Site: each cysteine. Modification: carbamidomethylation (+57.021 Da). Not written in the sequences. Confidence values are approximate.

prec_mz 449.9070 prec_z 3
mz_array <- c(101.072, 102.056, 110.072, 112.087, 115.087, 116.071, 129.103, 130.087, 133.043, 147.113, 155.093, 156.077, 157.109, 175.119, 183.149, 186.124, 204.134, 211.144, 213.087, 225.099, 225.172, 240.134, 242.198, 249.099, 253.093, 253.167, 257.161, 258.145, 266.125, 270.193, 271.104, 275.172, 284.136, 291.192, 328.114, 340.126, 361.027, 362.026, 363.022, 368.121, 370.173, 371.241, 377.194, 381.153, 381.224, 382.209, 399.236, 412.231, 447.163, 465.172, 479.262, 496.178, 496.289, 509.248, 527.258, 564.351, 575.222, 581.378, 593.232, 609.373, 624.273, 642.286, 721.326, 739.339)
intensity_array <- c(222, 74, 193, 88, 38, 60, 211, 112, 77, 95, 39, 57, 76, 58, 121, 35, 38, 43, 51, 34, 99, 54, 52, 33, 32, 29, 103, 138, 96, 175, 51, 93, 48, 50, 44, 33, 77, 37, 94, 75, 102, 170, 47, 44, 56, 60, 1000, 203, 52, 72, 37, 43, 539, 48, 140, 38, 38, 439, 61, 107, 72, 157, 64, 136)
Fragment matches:
147.11  y1+
275.17  y2+
412.23  y3+
527.26  y4+
642.29  y5+
739.34  y6+
370.17  y6++
270.19  b2+
399.24  b3+
496.29  b4+
609.37  b5+
129.10  y1-H2O+
130.09  y1-NH3+
257.16  y2-H2O+
258.15  y2-NH3+
509.25  y4-H2O+
624.27  y5-H2O+
721.33  y6-H2O+
253.17  b2-NH3+
381.22  b3-H2O+
382.21  b3-NH3+
479.26  b4-NH3+
240.13  b4-NH3++
242.20  a2+
371.24  a3+
581.38  a5+
183.15  int(PI-CO)
211.14  int(PI)
213.09  int(PD)
225.10  int(N(deam)H-CO)
253.09  int(N(deam)H)
266.13  int(HQ)
328.11  int(PDN(deam))
368.12  int(DN(deam)H)
381.15  int(N(deam)HQ)
465.17  int(PDN(deam)H)
496.18  int(DN(deam)HQ)
593.23  int(PDN(deam)HQ)
101.07  imm. Q
102.06  imm. E
110.07  imm. H
112.09  imm. R-NH3
Rank 1: RIEPIPDN(deam)HQK (confidence 99%)
PTMs: deamidation on N8
Monoisotopic mass: 1346.6943 Da
Backbone bonds with an ion: 9 of 10
Species: Equus caballus
Observed mass: 1346.699 Da
Order not fixed by the main ion series: R1-I2

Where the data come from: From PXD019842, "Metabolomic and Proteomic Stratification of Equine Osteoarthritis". This sample is of Equus caballus origin. Enzyme used for proteolysis: trypsin. The data come from Q Exactive.